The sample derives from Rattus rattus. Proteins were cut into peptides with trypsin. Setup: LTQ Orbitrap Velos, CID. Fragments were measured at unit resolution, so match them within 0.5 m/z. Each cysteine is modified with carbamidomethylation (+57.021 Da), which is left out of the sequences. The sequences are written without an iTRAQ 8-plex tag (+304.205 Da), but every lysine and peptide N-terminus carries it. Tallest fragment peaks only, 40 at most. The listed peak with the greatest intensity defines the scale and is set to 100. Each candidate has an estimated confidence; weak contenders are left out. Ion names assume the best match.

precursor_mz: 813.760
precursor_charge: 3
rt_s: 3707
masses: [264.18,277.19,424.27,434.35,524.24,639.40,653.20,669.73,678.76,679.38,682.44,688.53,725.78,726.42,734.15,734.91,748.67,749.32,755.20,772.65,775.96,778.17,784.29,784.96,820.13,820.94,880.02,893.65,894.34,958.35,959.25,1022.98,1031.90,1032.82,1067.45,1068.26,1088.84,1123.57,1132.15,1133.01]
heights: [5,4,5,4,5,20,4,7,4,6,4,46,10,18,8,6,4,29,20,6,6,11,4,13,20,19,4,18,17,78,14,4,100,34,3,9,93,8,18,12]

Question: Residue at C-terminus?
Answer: Residue: alanine (A).

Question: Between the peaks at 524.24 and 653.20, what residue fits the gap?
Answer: Gap of 128.96 observed, consistent with residue mass 129.04 for glutamate (E).

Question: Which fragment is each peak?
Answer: 264.18 y(3); 524.24 y(5); 653.20 y(6); 434.35 b(1); 784.96 b(8)^2; 894.34 b(10)^2; 958.35 b(11)^2; 1031.90 b(12)^2; 1088.84 b(13)^2; 1132.15 b(14)^2; 775.96 b(8)-18^2; 1022.98 b(12)-18^2; 1123.57 b(14)-17^2 or b(14)-18^2

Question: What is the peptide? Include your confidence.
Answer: ELTEEKETAFEFLSSA, very high, 99%

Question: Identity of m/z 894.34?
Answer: m/z 894.34 is assigned as b(10)^2, that is, the first 10 residues (ELTEEKETAF), charge 2+.

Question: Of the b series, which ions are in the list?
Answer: b1, b8, b10, b11, b12, b13 and b14.

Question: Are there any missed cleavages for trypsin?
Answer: Yes: after K6 (1 in all).